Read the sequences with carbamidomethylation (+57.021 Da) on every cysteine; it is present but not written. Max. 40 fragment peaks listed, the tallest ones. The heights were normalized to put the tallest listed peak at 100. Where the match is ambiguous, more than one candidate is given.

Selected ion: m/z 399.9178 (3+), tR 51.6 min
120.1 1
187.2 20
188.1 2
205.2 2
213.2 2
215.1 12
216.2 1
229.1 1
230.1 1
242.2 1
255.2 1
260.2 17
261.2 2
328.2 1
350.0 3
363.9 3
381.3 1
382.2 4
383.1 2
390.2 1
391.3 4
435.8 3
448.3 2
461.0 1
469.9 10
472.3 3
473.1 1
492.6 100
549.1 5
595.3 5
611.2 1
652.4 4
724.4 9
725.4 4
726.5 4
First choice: TLLERIPDLK - firm, 99%
Modifications: none
Elemental formula: C54H96N14O16
Monoisotopic mass: 1196.7129 Da
Backbone bonds with an ion: 5 of 9
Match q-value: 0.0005
Fragment matches: 187.2 is a2, 215.1 is b2, 260.2 is y2, 363.9 is b6(2+), 435.8 is y7(2+), 469.9 is b8(2+), 472.3 is y4, 473.1 is y4+i, 492.6 is y8(2+), 549.1 is y9(2+), 595.3 is b5-H2O, 724.4 is y6-NH3, 725.4 is y6-NH3+i

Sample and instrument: Proteolytic enzyme: trypsin. Spectra were acquired by CID fragmentation; the instrument was Orbitrap Fusion. Fragment tolerance: 0.5 m/z.